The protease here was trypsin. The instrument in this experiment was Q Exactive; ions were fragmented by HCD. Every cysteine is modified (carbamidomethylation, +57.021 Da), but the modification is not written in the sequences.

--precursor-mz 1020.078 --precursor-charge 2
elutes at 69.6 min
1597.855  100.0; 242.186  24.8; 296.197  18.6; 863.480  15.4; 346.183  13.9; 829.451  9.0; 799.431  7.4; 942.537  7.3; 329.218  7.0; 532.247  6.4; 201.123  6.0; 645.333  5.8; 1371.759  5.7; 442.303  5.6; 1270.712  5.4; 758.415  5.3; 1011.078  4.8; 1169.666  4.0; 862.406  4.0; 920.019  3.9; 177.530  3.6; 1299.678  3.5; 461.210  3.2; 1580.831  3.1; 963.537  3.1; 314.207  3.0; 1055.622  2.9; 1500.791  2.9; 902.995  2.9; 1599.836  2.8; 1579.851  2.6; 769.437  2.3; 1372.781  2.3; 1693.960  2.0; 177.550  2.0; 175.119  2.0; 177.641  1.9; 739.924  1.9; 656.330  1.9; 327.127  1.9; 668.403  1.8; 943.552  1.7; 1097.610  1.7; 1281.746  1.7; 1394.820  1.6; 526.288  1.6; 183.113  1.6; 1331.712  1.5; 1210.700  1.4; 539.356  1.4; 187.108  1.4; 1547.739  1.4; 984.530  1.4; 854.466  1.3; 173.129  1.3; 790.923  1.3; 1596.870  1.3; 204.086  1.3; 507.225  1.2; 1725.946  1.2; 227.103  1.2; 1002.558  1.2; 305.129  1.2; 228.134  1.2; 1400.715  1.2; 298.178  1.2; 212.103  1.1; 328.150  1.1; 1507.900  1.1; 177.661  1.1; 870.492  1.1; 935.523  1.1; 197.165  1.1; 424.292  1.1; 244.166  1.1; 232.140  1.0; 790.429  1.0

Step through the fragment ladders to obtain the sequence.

Precursor record: m/z 1020.078 | charge 2+ | neutral mass 2038.141 Da.

From a start of water plus a proton (19.018), the y ions read from the C-terminal end:
y1 175.119: +156.101 = R
y2 232.140: +57.021 = G
y3 346.183: +114.043 = N
y4 461.210: +115.027 = D
y5 532.247: +71.037 = A
y6 645.333: +113.086 = L/I
y7 758.415: +113.082 = L/I
y8 829.451: +71.036 = A
y9 942.537: +113.086 = L/I
y10 1055.622: +113.085 = L/I
y11 1169.666: +114.044 = N
y12 1270.712: +101.046 = T
y13 1371.759: +101.047 = T
y14 1500.791: +129.032 = E
y15 1597.855: +97.064 = P
y16 1725.946: +128.091 = K
Whole peptide (MH+) minus the last y ion: 313.20 = a stretch of undetermined residues

b series, read from the N-terminus, starting from a proton (1.007):
b2 201.123: +200.116 = maybe L/I + S, or T + V; order not shown
b3 314.207: +113.084 = L/I
b4 442.303: +128.096 = K
b5 539.356: +97.053 = P
b6 668.403: +129.047 = E
b7 769.437: +101.034 = T
b8 870.492: +101.055 = T
b9 984.530: +114.038 = N
b10 1097.610: +113.080 = L/I
b11 1210.700: +113.090 = L/I
b12 1281.746: +71.046 = A
b13 1394.820: +113.074 = L/I
b14 1507.900: +113.080 = L/I
b 1693.960: +186.060 = maybe W, or A + D, or E + G; order not shown
(MH+ - H2O) less the final b ion: 327.18 = a stretch of undetermined residues

Result: [200.116]LKPETTNLLALLADNGR, incomplete where a mass is shown. Leu and Ile weigh the same, so both are written L.

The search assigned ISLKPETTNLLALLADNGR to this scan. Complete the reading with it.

200.116: IS, 200.116 by calculation
The whole peptide comes to 2038.142 Da, against 2038.141 measured.

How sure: confident, 99%
Interpreted peaks: [(175.12, "y1"), (232.14, "y2"), (346.18, "y3"), (461.21, "y4"), (532.25, "y5"), (645.33, "y6"), (758.42, "y7"), (829.45, "y8"), (942.54, "y9"), (1055.62, "y10"), (1169.67, "y11"), (1270.71, "y12"), (1371.76, "y13"), (1500.79, "y14"), (1597.86, "y15"), (799.43, "y15++"), (1725.95, "y16"), (863.48, "y16++"), (920.02, "y17++"), (963.54, "y18++"), (201.12, "b2"), (314.21, "b3"), (442.30, "b4"), (539.36, "b5"), (668.40, "b6"), (769.44, "b7"), (870.49, "b8"), (984.53, "b9"), (1097.61, "b10"), (1210.70, "b11"), (1281.75, "b12"), (1394.82, "b13"), (1507.90, "b14"), (1693.96, "b16"), (1579.85, "y15-H2O"), (1580.83, "y15-NH3"), (790.43, "y15-H2O++"), (790.92, "y15-NH3++"), (854.47, "y16-H2O++"), (183.11, "b2-H2O"), (296.20, "b3-H2O"), (424.29, "b4-H2O"), (173.13, "a2"), (1011.08, "precursor-H2O++"), (227.10, "int(PE)"), (228.13, "int(NL)"), (242.19, "int(LK)"), (328.15, "int(PET)"), (329.22, "int(SLK)")]